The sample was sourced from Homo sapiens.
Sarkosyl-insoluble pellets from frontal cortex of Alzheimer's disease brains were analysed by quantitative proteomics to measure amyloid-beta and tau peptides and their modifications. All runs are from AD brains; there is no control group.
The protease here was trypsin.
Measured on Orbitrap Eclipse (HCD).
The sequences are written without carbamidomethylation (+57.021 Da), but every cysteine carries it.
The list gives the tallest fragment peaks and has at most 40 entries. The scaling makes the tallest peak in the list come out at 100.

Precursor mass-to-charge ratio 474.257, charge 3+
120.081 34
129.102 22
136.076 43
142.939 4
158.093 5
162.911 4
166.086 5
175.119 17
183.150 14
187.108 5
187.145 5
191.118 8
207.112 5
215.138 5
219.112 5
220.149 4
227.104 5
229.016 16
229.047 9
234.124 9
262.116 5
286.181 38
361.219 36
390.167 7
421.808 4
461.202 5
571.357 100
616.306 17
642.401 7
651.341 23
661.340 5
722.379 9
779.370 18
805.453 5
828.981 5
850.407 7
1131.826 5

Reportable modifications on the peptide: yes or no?
No, none.

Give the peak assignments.
y1 at 175.119 | y3 at 361.219 | y5 at 571.357 | y5 2+ at 286.181 | y7 at 805.453 | b2 at 262.116 | b5 at 616.306 | b6 at 779.370 | b7 at 850.407 | y1-NH3 at 158.093 | a2 at 234.124 | int(SV) at 187.108 | int(PE) at 227.104 | int(PEY) at 390.167 | int(PEYA) at 461.202 | immonium F at 120.081 | immonium Y at 136.076

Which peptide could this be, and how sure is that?
NFKPEYAPISVR (confidence 99%)